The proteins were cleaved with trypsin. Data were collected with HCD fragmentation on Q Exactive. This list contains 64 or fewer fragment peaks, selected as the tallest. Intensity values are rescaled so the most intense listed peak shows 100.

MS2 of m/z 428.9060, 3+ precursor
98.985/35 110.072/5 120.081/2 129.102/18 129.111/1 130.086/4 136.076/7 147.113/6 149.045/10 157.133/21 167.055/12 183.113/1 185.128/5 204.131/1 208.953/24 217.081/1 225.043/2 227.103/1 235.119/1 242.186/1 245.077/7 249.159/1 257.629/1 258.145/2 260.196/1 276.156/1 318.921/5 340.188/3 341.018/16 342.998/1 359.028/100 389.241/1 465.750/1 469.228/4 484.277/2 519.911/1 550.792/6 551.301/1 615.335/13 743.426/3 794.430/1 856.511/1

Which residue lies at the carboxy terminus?
It is lysine (K).

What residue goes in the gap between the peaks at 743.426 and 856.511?
The gap equals 113.085 and corresponds to leucine or isoleucine (L/I), which has a residue mass of 113.084.

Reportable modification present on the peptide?
Negative.

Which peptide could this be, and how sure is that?
ALDELKPEIEK
Probability correct: 0.99
Next best: none found

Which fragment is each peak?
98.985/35 [?] 110.072/5 [?] 120.081/2 [?] 129.102/18 [y1-H2O] 129.111/1 [?] 130.086/4 [y1-NH3] 136.076/7 [?] 147.113/6 [y1] 149.045/10 [?] 157.133/21 [a2] 167.055/12 [?] 183.113/1 [?] 185.128/5 [b2] 204.131/1 [?] 208.953/24 [?] 217.081/1 [?] 225.043/2 [?] 227.103/1 [?] 235.119/1 [?] 242.186/1 [?] 245.077/7 [?] 249.159/1 [?] 257.629/1 [?] 258.145/2 [y2-H2O] 260.196/1 [?] 276.156/1 [y2] 318.921/5 [?] 340.188/3 [?] 341.018/16 [?] 342.998/1 [?] 359.028/100 [?] 389.241/1 [y3] 465.750/1 [?] 469.228/4 [?] 484.277/2 [y8-H2O²⁺] 519.911/1 [?] 550.792/6 [y9²⁺] 551.301/1 [?] 615.335/13 [y5] 743.426/3 [y6] 794.430/1 [?] 856.511/1 [y7]

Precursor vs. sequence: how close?
Theoretical m/z = 428.9064, thus error = -0.9 ppm.